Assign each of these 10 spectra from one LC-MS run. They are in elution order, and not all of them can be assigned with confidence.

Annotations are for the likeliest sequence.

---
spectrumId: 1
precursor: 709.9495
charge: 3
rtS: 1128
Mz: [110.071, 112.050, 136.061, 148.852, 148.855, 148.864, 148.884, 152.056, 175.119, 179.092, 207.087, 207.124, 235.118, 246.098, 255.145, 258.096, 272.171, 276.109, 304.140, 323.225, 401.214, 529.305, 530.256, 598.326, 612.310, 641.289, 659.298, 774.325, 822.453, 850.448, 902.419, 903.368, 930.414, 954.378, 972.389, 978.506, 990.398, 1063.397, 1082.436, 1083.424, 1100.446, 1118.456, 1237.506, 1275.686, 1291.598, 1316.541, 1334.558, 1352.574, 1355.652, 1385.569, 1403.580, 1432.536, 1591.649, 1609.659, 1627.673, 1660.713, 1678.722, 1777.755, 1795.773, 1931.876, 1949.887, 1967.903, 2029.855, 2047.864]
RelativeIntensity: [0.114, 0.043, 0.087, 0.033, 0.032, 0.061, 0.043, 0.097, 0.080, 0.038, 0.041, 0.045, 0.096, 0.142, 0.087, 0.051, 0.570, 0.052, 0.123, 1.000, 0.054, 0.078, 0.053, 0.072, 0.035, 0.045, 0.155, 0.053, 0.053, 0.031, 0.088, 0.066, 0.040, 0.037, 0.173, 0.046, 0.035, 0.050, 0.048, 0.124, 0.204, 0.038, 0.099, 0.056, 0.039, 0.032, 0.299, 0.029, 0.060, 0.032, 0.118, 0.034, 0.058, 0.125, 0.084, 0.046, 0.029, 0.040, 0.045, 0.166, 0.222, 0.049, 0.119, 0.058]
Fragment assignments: {"y1 +R": 175.119, "y2 +P": 272.171, "y3 +E": 401.214, "y4 +E": 530.256, "y5 +E": 659.298, "y6 +D": 774.325, "y7 +E": 903.368, "y11": 1432.536, "b2 +[TMTpro]-HS": 529.305, "b5 +S[Phospho]PH": 930.414, "y2-NH3": 255.145, "y5-H2O": 641.289, "y8-H3PO4": 972.389, "y9-H3PO4": 1100.446, "y10-H3PO4": 1237.506, "y11-H3PO4": 1334.558, "b3-H3PO4": 598.326, "a5": 902.419, "imm(H)": 110.071}
Proposed peptide: [TMTpro]-HSS[Phospho]PHQS[Phospho]EDEEEPR
ID confidence: very strong
Alternatives: none in contention
Precursor error: -0.1 ppm; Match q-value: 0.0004; Species: Mus musculus; Stretches of unproven order: H1-S2, P4-H5, Q6-S7

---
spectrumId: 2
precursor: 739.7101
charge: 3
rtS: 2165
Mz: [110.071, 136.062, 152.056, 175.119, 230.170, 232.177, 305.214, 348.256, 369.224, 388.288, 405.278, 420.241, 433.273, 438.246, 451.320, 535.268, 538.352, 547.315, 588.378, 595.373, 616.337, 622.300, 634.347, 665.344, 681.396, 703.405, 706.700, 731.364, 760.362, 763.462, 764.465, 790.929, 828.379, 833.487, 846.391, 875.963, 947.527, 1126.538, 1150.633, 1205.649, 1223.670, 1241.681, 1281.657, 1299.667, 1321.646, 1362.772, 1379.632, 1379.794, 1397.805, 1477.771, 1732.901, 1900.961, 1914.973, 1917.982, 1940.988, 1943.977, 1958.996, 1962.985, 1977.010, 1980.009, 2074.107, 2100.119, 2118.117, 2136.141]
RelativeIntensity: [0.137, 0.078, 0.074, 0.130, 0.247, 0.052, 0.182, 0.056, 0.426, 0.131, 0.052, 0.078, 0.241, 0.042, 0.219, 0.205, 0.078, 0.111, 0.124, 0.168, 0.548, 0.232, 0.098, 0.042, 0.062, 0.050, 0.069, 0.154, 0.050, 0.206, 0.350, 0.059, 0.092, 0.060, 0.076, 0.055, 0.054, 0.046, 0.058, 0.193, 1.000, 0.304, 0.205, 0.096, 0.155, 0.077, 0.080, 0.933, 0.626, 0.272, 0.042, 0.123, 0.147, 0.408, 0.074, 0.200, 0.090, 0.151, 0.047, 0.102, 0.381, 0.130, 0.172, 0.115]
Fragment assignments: {"y1 +R": 175.119, "y3 +PP": 369.224, "b1 +[TMTpro]-Q": 433.273, "b8++": 790.929, "y4-H3PO4": 438.246, "b10-H3PO4++": 875.963, "a1": 405.278, "tag ion": 305.214}
Proposed peptide: [TMTpro]-QQTNK[TMTpro]ENETS[Phospho]PPR
ID confidence: strong
Alternatives: none in contention
Precursor error: +0.0 ppm; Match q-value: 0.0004; Species: Mus musculus; Stretches of unproven order: Q2-E8, T9-S10

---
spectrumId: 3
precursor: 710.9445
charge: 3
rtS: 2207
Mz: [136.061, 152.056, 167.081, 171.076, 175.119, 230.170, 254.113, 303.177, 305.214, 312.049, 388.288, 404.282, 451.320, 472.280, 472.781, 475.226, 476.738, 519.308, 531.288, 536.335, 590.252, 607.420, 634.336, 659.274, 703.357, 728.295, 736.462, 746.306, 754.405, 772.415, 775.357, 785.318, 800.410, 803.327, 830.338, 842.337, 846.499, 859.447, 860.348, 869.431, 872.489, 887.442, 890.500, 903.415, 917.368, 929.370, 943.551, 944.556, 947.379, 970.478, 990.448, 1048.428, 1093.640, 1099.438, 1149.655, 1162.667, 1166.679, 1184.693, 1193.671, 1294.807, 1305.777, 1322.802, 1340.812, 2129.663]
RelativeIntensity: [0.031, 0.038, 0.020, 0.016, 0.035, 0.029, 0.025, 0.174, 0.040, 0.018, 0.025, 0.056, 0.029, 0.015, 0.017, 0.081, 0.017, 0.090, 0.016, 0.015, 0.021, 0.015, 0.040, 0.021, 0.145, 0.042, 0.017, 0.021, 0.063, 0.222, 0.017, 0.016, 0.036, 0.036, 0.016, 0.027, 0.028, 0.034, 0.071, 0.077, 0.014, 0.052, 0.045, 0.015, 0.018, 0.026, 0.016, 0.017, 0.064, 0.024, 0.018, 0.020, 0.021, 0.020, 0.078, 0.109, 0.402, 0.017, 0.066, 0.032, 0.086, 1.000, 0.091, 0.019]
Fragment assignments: {"y1 +R": 175.119, "y2 +Q": 303.177, "y4 +GD": 475.226, "y5 +D": 590.252, "b1 +[TMTpro]-V": 404.282, "b2 +D": 519.308, "b3 +D": 634.336, "y6-H3PO4": 659.274, "y7-H3PO4": 746.306, "y8-H3PO4": 803.327, "y9-H3PO4": 860.348, "y10-H3PO4": 947.379, "y11-H3PO4": 1048.428, "b4-H3PO4": 703.357, "b5-H3PO4": 800.410, "b6-H3PO4": 887.442, "tag ion": 305.214}
Proposed peptide: [TMTpro]-VDDS[Phospho]PSTSGGSS[Phospho]DGDQR
ID confidence: moderate
Alternatives: [TMTpro]-VDDS[Phospho]PSTSGGS[Phospho]SDGDQR [very weak]
These differ only in where the modification sits.
Species: Mus musculus

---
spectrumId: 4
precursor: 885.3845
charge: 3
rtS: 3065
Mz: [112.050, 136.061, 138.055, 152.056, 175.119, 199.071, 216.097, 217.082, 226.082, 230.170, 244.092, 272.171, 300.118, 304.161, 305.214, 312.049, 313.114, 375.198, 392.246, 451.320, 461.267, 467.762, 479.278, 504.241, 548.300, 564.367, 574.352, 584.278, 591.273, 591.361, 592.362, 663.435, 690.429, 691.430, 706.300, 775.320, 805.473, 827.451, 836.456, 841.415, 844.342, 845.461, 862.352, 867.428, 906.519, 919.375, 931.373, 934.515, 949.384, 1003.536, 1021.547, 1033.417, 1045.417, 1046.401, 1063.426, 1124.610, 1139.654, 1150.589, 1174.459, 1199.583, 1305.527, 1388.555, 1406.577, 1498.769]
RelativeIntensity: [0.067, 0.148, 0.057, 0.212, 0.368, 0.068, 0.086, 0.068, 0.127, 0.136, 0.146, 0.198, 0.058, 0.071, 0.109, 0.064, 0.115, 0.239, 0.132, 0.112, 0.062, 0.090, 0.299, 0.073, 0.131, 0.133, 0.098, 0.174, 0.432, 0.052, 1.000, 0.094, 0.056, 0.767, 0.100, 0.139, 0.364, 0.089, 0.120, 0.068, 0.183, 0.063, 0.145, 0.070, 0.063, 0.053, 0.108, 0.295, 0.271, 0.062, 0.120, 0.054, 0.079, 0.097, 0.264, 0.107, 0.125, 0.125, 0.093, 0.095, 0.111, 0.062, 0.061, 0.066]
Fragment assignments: {"y1 +R": 175.119, "y2 +E": 304.161, "y3 +A": 375.198, "y4 +E": 504.241, "y5 +S": 591.273, "y6 +D": 706.300, "b1 +[TMTpro]-S": 392.246, "b2 +S": 479.278, "b3 +L": 592.362, "b4 +V": 691.430, "b5 +N": 805.473, "b6 +E": 934.515, "b7 +S": 1021.547, "b8 +E": 1150.589, "y7-H3PO4": 775.320, "y8-H3PO4": 862.352, "y9-H3PO4": 949.384, "y10-H3PO4": 1063.426, "y12-H3PO4": 1305.527, "y13-H3PO4": 1406.577, "b2-H2O": 461.267, "b3-H2O": 574.352, "b7-H2O": 1003.536, "a3": 564.367, "a4": 663.435, "a6": 906.519, "internal-ES-H2O": 199.071, "internal-TN": 216.097, "internal-ES": 217.082, "internal-NE-H2O": 226.082, "internal-NE": 244.092, "tag ion": 305.214}
Proposed peptide: [TMTpro]-SSLVNESETNQNSSS[Phospho]DSEAER
ID confidence: strong
Alternatives: [TMTpro]-SSLVNESETNQNSS[Phospho]SDSEAER [very weak]
These differ only in where the modification sits.
Precursor error: +0.1 ppm; Stretches of unproven order: T9-S15

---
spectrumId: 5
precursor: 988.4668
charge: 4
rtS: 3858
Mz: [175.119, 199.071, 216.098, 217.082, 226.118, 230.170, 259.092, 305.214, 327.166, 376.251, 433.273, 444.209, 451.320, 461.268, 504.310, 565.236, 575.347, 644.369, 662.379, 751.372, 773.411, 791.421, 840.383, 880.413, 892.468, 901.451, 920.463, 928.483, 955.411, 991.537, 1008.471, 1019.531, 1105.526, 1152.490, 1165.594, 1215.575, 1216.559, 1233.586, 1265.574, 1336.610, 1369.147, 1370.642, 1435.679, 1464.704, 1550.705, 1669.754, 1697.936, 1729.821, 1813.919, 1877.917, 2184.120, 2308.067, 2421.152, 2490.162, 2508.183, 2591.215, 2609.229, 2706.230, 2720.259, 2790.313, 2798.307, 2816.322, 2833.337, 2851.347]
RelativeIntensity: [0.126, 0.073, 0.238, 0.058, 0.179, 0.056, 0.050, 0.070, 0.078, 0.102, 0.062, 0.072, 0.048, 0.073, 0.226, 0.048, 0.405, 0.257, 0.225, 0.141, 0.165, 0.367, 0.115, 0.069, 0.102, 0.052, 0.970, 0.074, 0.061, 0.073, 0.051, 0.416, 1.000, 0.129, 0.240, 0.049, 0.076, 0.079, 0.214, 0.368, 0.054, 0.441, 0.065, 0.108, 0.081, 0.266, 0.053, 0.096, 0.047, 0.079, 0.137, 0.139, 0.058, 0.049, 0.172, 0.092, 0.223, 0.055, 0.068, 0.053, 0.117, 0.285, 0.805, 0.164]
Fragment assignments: {"y1 +R": 175.119, "y3++ +FE": 226.118, "y6 +ATQ": 751.372, "y7 +E": 880.413, "y8 +Q": 1008.471, "y9 +P": 1105.526, "y10 +Q": 1233.586, "y11 +H": 1370.642, "y14 +PSD": 1669.754, "b1 +[TMTpro]-A": 376.251, "b2 +G": 433.273, "b3 +A": 504.310, "b4 +A": 575.347, "b5 +S": 662.379, "b6 +E": 791.421, "b7 +E": 920.463, "b8 +V": 1019.531, "b32+++": 1216.559, "y10-H2O": 1215.575, "y21-H2O": 2308.067, "y22-H2O": 2421.152, "y23-H3PO4": 2508.183, "y24-H3PO4": 2609.229, "y25-H3PO4++": 1369.147, "b5-H2O": 644.369, "b6-H2O": 773.411, "b20-H3PO4": 2184.120, "a7": 892.468, "a8": 991.537, "internal-SE-H2O": 199.071, "internal-SE": 217.082, "internal-EE": 259.092, "internal-PQT": 327.166, "internal-PSDHQ": 565.236, "tag ion": 305.214}
Proposed peptide: [TMTpro]-AGAASEEVPQTS[Phospho]LSSARPGTPSDHQPQEATQFER
ID confidence: weak
Alternatives: [TMTpro]-AGAASEEVPQT[Phospho]SLSSARPGTPSDHQPQEATQFER [very weak]; [TMTpro]-AGAASEEVPQTSLSSARPGT[Phospho]PSDHQPQEATQFER [very weak]
These differ only in where the modification sits.
Species: Mus musculus

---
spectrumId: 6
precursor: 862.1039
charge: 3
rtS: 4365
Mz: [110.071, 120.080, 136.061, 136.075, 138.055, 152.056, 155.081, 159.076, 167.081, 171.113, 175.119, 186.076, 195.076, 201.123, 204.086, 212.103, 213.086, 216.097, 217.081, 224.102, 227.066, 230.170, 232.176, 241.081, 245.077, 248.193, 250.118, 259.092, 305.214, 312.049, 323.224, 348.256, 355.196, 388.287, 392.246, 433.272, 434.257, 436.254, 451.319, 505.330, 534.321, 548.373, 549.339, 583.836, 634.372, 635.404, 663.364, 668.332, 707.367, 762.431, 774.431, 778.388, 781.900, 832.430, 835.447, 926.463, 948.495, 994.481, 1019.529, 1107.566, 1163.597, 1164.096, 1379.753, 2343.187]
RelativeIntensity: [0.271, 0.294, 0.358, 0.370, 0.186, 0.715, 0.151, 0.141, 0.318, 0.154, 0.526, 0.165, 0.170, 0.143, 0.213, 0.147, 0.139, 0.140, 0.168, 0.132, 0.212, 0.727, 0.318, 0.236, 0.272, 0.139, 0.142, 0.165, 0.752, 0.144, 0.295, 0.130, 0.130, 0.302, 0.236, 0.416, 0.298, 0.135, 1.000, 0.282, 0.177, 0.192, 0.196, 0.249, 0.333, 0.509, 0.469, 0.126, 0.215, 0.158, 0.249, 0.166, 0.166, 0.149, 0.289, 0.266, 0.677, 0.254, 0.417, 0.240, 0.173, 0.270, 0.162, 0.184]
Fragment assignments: {"y1 +K[TMTpro]": 451.319, "y3 +PS": 635.404, "b1 +[TMTpro]-Q": 433.272, "b2 +T": 534.321, "b3 +E": 663.364, "b6 +AEM": 994.481, "b7 +L": 1107.566, "y10-H3PO4": 1379.753, "b14-H3PO4++": 926.463, "imm(Y)": 136.075, "tag ion": 305.214}
Proposed peptide: [TMTpro]-QTEAEMLYGSTPRT[Phospho]PSK[TMTpro]
ID confidence: moderate
Alternatives: [TMTpro]-QTEAEMLYGS[Phospho]TPRTPSK[TMTpro] [very weak]; [TMTpro]-QTEAEMLYGST[Phospho]PRTPSK[TMTpro] [very weak]
These differ only in where the modification sits.
Species: Mus musculus

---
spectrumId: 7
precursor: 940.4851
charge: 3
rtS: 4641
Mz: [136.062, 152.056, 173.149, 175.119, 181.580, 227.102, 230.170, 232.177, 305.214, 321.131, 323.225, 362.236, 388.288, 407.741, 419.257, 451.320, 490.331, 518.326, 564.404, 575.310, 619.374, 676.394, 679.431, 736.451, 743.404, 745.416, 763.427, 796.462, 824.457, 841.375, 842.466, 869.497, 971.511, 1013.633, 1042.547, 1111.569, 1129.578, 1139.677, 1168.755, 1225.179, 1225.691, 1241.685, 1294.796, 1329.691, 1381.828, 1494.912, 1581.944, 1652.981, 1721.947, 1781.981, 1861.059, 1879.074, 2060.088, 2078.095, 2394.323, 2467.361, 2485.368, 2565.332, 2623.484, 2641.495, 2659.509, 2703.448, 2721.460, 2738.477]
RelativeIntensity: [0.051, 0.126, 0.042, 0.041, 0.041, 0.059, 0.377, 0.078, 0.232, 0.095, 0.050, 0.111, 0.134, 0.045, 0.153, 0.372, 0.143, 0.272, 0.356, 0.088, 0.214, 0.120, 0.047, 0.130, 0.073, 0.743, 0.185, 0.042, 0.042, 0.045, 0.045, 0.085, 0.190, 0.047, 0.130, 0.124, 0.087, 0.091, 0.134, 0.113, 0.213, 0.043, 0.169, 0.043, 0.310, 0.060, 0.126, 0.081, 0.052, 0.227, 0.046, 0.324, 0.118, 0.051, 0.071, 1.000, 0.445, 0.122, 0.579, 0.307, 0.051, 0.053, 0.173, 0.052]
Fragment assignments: {"y1 +K[TMTpro]": 451.320, "y2 +L": 564.404, "y3 +D": 679.431, "y4 +G": 736.451, "y5 +K[TMTpro]": 1168.755, "b1 +[TMTpro]-G": 362.236, "b2 +G": 419.257, "b3 +V": 518.326, "b4 +T": 619.374, "b5 +G": 676.394, "y7-H3PO4": 1294.796, "y8-H3PO4": 1381.828, "y9-H3PO4": 1494.912, "y10-H3PO4": 1581.944, "y11-H3PO4": 1652.981, "y13-H3PO4": 1879.074, "b6-H3PO4": 745.416, "b7-H3PO4": 842.466, "b8-H3PO4": 971.511, "b9-H3PO4": 1042.547, "b10-H3PO4": 1129.578, "b12-H3PO4": 1329.691, "a3": 490.331, "internal-PE": 227.102, "tag ion": 305.214}
Proposed peptide: [TMTpro]-GGVTGS[Phospho]PEASISGS[Phospho]K[TMTpro]GDLK[TMTpro]
ID confidence: strong
Alternatives: none in contention
Precursor error: -0.1 ppm; Species: Mus musculus; Stretches of unproven order: S6-S14

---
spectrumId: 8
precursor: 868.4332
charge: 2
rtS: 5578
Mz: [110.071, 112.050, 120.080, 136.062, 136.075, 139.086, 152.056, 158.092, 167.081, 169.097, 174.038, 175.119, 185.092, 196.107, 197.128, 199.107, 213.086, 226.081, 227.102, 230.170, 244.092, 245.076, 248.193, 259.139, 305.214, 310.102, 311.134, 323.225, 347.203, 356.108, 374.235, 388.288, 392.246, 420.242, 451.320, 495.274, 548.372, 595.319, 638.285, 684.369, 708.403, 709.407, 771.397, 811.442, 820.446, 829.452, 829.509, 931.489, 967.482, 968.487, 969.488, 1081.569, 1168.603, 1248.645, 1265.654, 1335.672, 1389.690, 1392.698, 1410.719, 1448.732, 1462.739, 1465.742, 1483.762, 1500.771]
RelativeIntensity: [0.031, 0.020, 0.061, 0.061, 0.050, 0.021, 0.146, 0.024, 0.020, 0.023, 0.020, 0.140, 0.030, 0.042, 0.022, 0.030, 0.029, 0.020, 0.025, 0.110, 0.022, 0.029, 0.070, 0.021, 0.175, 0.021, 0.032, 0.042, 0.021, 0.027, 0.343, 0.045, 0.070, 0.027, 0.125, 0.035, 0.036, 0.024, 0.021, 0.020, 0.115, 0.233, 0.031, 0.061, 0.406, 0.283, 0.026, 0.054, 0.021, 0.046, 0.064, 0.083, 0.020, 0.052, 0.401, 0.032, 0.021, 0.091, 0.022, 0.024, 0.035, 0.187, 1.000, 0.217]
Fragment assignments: {"y1 +R": 175.119, "y3 +AT": 347.203, "y5 +TF": 595.319, "y6 +L": 708.403, "y9 +GSD": 967.482, "y1-NH3": 158.092, "y2-NH3": 259.139, "b3-H2O": 638.285, "imm(F)": 120.080, "tag ion": 305.214}
Proposed peptide: [TMTpro]-S[Phospho]PSLGSDLTFATR
ID confidence: weak
Alternatives: [TMTpro]-SPS[Phospho]LGSDLTFATR [very weak]
These differ only in where the modification sits.
Species: Mus musculus

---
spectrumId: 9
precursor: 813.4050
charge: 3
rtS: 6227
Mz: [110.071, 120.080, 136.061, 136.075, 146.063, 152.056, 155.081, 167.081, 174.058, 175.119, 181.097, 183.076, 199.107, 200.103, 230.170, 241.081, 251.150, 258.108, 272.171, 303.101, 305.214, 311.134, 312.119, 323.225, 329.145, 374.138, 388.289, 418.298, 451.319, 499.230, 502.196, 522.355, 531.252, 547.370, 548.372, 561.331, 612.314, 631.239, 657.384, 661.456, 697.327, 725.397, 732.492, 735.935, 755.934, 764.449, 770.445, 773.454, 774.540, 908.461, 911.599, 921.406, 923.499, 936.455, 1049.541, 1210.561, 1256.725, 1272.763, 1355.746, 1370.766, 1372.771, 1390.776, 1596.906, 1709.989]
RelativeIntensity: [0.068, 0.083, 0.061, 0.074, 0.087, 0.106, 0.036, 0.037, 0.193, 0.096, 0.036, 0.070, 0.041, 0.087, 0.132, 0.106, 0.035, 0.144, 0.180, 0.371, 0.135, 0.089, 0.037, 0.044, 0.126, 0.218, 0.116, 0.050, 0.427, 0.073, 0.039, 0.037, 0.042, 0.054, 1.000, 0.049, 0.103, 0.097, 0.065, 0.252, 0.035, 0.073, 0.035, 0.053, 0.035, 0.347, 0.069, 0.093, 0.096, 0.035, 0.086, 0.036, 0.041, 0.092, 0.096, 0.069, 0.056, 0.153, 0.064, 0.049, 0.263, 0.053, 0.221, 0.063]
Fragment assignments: {"y1 +K[TMTpro]": 451.319, "y2 +P": 548.372, "y3 +L": 661.456, "y4 +L": 774.540, "y5 +H": 911.599, "y8 +PTY": 1272.763, "y10++ +PT": 735.935, "b1 +[Acetyl]-M": 174.058, "b2 +E": 303.101, "b3 +A": 374.138, "b4 +Q": 502.196, "b5 +E": 631.239, "y11-H3PO4++": 770.445, "y12-H3PO4": 1596.906, "y13-H3PO4": 1709.989, "a1": 146.063, "internal-PT-H2O": 181.097, "internal-PT": 199.107, "internal-AQ": 200.103, "internal-HL": 251.150, "internal-QE": 258.108, "internal-EAQ-H2O": 311.134, "internal-EAQ": 329.145, "internal-PTYH": 499.230, "internal-PTYHL": 612.314, "internal-PTPTYH": 697.327, "internal-PTYHLL": 725.397, "imm(H)": 110.071, "imm(Y)": 136.075, "tag ion": 305.214}
Proposed peptide: [Acetyl]-MEAQELGS[Phospho]PTPTYHLLPK[TMTpro]
ID confidence: very strong
Alternatives: none in contention
Precursor error: +0.3 ppm; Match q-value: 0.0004; Species: Mus musculus; Stretches of unproven order: L6-S8, P9-T10, P11-Y13

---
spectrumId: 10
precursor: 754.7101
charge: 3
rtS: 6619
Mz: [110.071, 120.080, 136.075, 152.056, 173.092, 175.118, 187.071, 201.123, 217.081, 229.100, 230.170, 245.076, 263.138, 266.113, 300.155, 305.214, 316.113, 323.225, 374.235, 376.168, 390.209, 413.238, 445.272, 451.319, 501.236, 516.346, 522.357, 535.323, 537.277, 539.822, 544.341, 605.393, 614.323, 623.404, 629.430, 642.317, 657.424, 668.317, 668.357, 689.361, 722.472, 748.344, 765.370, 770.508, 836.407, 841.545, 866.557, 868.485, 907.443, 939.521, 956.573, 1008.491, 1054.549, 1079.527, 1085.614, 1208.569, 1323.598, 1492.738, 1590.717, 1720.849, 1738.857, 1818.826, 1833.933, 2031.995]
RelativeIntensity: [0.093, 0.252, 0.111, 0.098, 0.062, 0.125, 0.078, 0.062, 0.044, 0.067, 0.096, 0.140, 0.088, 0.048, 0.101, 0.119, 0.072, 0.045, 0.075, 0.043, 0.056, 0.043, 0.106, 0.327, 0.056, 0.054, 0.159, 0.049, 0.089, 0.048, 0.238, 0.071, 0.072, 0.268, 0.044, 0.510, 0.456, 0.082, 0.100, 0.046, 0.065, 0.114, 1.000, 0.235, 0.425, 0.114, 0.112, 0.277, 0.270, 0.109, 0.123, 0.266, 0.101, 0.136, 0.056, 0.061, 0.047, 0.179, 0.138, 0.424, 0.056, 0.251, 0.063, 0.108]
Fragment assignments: {"y1 +R": 175.118, "y3 +TN": 390.209, "y4 +F": 537.277, "y5 +M": 668.317, "y6 +P": 765.370, "y7 +A": 836.407, "y8 +A": 907.443, "y9 +T": 1008.491, "y10 +A": 1079.527, "y11 +E": 1208.569, "y12 +D": 1323.598, "b3 +[TMTpro]-S[Phospho]AV": 642.317, "b5 +LL": 868.485, "b6 +A": 939.521, "b7 +D": 1054.549, "y6-NH3": 748.344, "b2-H3PO4": 445.272, "b3-H3PO4": 544.341, "b4-H3PO4": 657.424, "b5-H3PO4": 770.508, "b6-H3PO4": 841.545, "b7-H3PO4": 956.573, "b8-H3PO4": 1085.614, "a3": 614.323, "internal-AT": 173.092, "internal-AD": 187.071, "internal-DE-CO": 217.081, "internal-PM": 229.100, "internal-DE": 245.076, "internal-LAD": 300.155, "internal-ADE": 316.113, "internal-PMF": 376.168, "internal-LLAD": 413.238, "imm(F)": 120.080, "tag ion": 305.214}
Proposed peptide: [TMTpro]-S[Phospho]AVLLADEATAAPMFTNR
ID confidence: very strong
Alternatives: none in contention
Precursor error: -0.1 ppm; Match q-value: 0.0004; Species: Mus musculus; Stretches of unproven order: S1-V3, T16-N17

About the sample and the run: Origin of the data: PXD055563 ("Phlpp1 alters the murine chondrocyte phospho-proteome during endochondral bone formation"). The sample comes from Mus musculus. Conditions of this sample: material: chondrocytes; extract: phosphopeptide enriched (Fe-NTA); fraction: 07. Protease: trypsin. The instrument used was Orbitrap Fusion Lumos.